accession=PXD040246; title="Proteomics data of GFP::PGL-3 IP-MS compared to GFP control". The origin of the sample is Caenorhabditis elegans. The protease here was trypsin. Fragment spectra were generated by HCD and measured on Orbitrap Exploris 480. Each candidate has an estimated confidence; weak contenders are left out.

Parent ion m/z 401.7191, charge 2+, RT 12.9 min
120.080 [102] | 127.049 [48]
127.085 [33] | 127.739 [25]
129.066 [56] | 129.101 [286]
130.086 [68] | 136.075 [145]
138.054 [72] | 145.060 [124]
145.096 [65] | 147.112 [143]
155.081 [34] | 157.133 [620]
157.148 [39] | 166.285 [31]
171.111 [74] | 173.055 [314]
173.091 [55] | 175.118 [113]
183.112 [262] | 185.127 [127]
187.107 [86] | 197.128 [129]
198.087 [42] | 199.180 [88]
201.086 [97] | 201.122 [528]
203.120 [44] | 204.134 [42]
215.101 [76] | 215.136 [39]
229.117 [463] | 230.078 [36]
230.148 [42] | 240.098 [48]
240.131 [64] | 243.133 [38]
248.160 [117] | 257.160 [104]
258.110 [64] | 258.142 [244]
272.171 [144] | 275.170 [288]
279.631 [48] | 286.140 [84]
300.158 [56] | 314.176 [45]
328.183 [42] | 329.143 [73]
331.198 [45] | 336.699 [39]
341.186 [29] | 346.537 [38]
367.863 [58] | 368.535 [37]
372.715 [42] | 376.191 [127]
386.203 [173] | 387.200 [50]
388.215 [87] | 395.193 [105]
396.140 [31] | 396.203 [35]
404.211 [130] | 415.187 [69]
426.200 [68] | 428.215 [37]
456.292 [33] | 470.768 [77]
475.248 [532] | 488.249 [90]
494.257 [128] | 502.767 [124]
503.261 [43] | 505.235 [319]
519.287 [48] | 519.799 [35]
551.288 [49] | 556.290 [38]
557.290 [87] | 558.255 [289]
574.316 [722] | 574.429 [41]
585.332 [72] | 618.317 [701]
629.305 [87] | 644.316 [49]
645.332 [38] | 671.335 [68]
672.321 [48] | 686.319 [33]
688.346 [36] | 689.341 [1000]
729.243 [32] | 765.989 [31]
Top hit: LDVAEQK, near certain, 99%
Modifications: none
Backbone bonds with an ion: 6 of 6
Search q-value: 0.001
Source protein: GST_C_6 domain-containing protein (C25H3.7, Q8MQC1)
Observed mass: 801.424 Da
Ions assigned:
* 129.101 = y1-H2O
* 130.086 = y1-NH3
* 147.112 = y1
* 201.122 = a2
* 229.117 = b2
* 257.160 = y2-H2O
* 258.142 = y2-NH3
* 275.170 = y2
* 286.140 = int. DVA
* 328.183 = b3
* 329.143 = int. AEQ
* 386.203 = y3-H2O
* 404.211 = y3
* 475.248 = y4
* 557.290 = y5-NH3
* 574.316 = y5
* 671.335 = y6-H2O
* 672.321 = y6-NH3
* 689.341 = y6